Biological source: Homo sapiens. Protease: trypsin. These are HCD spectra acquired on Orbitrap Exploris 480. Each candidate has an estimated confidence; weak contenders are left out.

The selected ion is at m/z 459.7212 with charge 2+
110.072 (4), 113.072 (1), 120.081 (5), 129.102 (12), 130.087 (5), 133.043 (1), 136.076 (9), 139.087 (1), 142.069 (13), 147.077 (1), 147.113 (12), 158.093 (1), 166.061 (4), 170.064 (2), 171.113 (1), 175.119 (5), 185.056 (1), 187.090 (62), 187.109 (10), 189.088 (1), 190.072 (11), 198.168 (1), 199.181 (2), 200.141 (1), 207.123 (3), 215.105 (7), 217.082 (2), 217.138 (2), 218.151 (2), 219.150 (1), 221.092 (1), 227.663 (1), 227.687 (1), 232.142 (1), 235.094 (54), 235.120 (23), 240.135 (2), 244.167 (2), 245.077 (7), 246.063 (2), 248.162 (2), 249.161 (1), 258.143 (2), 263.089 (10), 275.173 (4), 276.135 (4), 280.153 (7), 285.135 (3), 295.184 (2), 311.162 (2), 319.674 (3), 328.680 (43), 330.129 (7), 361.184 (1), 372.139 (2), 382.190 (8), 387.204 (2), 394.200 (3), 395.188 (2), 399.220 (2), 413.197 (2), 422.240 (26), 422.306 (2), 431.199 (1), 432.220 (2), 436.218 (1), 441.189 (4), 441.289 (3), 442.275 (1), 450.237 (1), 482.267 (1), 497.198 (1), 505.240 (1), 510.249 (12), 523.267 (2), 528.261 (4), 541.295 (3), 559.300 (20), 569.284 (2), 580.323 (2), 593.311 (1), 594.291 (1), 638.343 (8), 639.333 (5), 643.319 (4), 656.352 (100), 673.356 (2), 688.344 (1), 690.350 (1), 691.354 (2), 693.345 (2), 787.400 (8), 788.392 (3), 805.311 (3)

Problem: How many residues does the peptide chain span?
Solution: Residue count: 7.

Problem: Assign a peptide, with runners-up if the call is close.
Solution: MMPHFQK [almost certain, 99%]

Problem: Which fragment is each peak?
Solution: immonium H at 110.072 | immonium F at 120.081 | y1-H2O+ at 129.102 | y1-NH3+ at 130.087 | y1+ at 147.113 | PH-CO internal at 207.123 | a2+ at 235.094 | PH internal at 235.120 | b2-H2O+ at 245.077 | y2-NH3+ at 258.143 | b2+ at 263.089 | y2+ at 275.173 | FQ internal at 276.135 | y4++ at 280.153 | HF internal at 285.135 | y5++ at 328.680 | PHF internal at 382.190 | y6++ at 394.200 | HFQ internal at 413.197 | y3+ at 422.240 | b4+ at 497.198 | PHFQ internal at 510.249 | y4+ at 559.300 | y5+ at 656.352 | y6+ at 787.400

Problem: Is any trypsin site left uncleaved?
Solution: Missed sites: 0.